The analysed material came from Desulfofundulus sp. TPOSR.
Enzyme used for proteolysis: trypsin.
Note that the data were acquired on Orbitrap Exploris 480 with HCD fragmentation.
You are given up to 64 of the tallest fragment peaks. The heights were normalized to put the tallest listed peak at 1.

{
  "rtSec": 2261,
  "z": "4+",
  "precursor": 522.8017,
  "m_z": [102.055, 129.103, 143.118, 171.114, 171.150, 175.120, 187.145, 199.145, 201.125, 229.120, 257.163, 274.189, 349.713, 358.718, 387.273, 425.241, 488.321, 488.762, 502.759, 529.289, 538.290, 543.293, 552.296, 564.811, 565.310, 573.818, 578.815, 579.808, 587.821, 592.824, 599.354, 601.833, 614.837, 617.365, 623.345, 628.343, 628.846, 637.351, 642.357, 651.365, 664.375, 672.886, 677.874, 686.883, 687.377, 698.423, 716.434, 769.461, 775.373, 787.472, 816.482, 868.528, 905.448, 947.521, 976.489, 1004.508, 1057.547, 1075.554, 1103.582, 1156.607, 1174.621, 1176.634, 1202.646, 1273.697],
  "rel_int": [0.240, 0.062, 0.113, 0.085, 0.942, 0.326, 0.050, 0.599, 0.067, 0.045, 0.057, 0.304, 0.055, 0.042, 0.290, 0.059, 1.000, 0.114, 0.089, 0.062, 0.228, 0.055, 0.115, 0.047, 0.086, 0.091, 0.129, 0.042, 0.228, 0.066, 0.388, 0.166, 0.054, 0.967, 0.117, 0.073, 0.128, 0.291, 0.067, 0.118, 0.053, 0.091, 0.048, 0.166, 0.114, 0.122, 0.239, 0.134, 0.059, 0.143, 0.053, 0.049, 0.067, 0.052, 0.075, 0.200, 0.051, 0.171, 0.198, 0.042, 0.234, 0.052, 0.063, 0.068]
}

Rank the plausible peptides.
VVSDKMDKTVVVAVETLVR
Chance of being right: 99%
Next best: none

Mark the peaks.
y4	488.321
y5	617.365
a2	171.150
b2	199.145
y5-H2O	599.354
y1	175.120
y2	274.189
y3	387.273
immonium E	102.055
y6	716.434
b9	1004.508
b10	1103.582
b11++	601.833
b13++	686.883
y7	787.472
y7-H2O	769.461
y6-H2O	698.423
b12++	651.365
b10++	552.296
internal VA-CO	143.118
b9++	502.759
internal VA	171.114
internal TV	201.125
b12-H2O++	642.357
b11-H2O++	592.824
b11	1202.646
b7	775.373
y2-NH3	257.163
y6-H2O++	349.713
b10-H2O++	543.293
y8-H2O	868.528
b13-H2O++	677.874
internal VE	229.120
y6++	358.718

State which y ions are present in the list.
y1, y2, y3, y4, y5, y6 and y7.

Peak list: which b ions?
b2, b7, b9, b10, b11, b12 and b13.